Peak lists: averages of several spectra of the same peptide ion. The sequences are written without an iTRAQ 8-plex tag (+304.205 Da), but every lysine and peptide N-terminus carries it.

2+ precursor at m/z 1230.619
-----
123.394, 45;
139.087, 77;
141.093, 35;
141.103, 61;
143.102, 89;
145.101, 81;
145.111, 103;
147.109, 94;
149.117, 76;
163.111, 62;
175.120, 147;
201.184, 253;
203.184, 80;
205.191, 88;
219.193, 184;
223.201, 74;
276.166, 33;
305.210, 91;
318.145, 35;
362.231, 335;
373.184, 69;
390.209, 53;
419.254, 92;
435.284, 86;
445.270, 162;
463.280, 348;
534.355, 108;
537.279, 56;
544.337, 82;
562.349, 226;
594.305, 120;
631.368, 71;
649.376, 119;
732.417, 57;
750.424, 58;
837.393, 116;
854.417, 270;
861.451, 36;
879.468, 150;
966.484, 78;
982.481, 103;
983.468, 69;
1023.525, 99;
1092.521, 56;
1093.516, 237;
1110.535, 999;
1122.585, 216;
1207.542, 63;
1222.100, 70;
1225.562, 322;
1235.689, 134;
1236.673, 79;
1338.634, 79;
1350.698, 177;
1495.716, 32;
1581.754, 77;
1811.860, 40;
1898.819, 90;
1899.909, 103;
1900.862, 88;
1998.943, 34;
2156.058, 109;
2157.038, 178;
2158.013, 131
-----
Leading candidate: GTVSTESGVLN(+0.98)QQPYGFNTR 99%
PTMs: deamidation on N11
Calculated monoisotopic mass: 2459.2235 Da
Bonds covered: 18 of 19
Protein: Peroxiredoxin OsmC (osmC, P0C0L2)
Residues: 20-39
Protein's organism: Escherichia coli
Annotation:
175.120  y1
276.166  y2
305.210  cleaved tag
318.145  int. PYG
362.231  b1
373.184  y3-NH3
390.209  y3
435.284  a2
445.270  b2-H2O
463.280  b2
534.355  a3
537.279  y4
544.337  b3-H2O
562.349  b3
594.305  y5
631.368  b4-H2O
649.376  b4
732.417  b5-H2O
750.424  b5
837.393  y7-NH3
854.417  y7
861.451  b6-H2O
879.468  b6
966.484  b7
982.481  y8
983.468  y8 iso1
1023.525  b8
1092.521  y9-H2O
1093.516  y9-NH3
1110.535  y9
1122.585  b9
1207.542  y10-H2O
1222.100  p-NH3 2+
1225.562  y10
1235.689  b10
1236.673  b10 iso1
1338.634  y11
1350.698  b11
1581.754  y14
1811.860  y16

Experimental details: Sample species: Escherichia coli. The peptide ions were fragmented by HCD.